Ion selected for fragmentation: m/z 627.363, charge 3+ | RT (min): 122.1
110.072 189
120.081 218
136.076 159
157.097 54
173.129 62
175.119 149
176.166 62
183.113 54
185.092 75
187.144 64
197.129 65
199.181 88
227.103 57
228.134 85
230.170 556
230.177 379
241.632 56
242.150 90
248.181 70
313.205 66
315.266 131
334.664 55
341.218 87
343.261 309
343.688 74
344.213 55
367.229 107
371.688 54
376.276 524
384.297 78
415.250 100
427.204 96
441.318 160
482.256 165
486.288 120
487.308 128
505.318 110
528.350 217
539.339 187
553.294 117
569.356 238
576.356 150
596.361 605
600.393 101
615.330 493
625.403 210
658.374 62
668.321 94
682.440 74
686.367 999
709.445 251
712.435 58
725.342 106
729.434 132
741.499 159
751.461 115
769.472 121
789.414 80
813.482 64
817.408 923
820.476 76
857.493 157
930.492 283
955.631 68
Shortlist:
#1 (+229.16)-NAAEAMLLQLGYK(+229.16) (prob. 99%)
Mods: a TMT 6/10/11-plex tag on the N-terminus and a TMT 6/10/11-plex tag on K13
Molecular formula: C79[13C]8H144N18[15N]2O23S
Calculated monoisotopic mass: 1879.0643 Da
Cleavages seen: 11 of 12
Protein's organism: Homo sapiens
Neutral mass: 1879.067 Da
Residues whose order the peaks leave open: L8-Q9
Fragment ions: immonium Y at 136.08, whole tag at 230.17, int LQ at 242.15, b1 at 344.21, y1 at 376.28, b2 at 415.25, b3 at 486.29, y2 at 539.34, y3 at 596.36, b4 at 615.33, a5 at 658.37, b5 at 686.37, y4 at 709.45, a6 at 789.41, b6 at 817.41, y5-NH3 at 820.48, b7 at 930.49

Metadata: Sample species: Homo sapiens. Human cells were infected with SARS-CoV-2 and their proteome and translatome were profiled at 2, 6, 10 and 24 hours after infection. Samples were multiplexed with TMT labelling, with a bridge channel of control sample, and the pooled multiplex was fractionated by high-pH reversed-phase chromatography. The sample: run type: fraction series; material: cells; fraction: 6. Enzyme used for proteolysis: trypsin. MS instrument: Q Exactive HF | fragmentation: HCD.